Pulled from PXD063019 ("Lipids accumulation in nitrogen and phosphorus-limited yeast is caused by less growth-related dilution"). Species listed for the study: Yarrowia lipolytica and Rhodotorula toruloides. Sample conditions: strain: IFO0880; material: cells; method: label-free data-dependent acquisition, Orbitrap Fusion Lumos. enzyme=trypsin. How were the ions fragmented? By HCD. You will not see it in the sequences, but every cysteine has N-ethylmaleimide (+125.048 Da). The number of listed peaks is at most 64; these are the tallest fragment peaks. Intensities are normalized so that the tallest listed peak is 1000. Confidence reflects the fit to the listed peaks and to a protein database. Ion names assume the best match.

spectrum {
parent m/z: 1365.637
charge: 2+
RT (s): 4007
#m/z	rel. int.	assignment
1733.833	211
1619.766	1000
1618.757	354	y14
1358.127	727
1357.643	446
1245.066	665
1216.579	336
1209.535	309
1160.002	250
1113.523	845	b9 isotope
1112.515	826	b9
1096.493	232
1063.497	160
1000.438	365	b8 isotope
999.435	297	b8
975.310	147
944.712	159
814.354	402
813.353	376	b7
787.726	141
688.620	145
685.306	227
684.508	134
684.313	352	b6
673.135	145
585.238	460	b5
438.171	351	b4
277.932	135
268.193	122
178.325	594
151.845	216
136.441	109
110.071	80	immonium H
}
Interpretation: NADHFVEWIPNNVQTAHCDVAPK
Assignment confidence: good
Modified residues: only the fixed ones
Formula: C121H176N34O37S
Precursor neutral mass: 2729.259 Da
Order not fixed by the main ion series: N1-H4, P10-K23